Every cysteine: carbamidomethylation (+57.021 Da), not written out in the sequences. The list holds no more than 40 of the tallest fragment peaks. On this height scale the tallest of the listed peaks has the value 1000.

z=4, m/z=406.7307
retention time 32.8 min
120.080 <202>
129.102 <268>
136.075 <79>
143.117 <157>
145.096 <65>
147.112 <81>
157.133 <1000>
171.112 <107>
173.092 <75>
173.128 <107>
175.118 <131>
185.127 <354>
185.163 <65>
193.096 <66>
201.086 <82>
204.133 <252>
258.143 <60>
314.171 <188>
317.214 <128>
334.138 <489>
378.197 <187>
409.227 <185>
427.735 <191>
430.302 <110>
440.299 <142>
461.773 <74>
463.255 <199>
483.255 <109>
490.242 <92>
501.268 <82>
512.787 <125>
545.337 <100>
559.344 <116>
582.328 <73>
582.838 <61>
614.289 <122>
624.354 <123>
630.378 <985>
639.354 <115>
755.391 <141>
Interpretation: TASGIAVVAVMSKPHR (0.99)
Elemental formula: C70H122N22O20S
Calculated monoisotopic mass: 1622.8926 Da
Error: +0.6 ppm
Bond coverage: 9 of 15
Protein's organism: Caenorhabditis elegans
Stretches of unproven order: T1-A2, S3-A6, S12-K13, P14-H15
Assigned peaks: 145.096 = a2 | 173.092 = b2 | 175.118 = y1 | 258.143 = int. SGI | 378.197 = y6++ | 409.227 = y3 | 427.735 = y7++ | 463.255 = y8++ | 483.255 = b6-H2O | 501.268 = b6 | 512.787 = y9++ | 582.328 = b7-H2O | 624.354 = y5 | 755.391 = y6

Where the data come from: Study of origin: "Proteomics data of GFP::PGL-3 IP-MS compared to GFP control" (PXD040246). Sampled organism(s): Caenorhabditis elegans. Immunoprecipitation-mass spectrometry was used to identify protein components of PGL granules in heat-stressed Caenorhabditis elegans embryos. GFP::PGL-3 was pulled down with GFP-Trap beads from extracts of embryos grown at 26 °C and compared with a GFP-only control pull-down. The sample: material: embryos; treatment: heat stress (26 °C); extract: GFP-Trap immunoprecipitation. The digestion used trypsin. Recorded with HCD fragmentation (instrument: Orbitrap Exploris 480).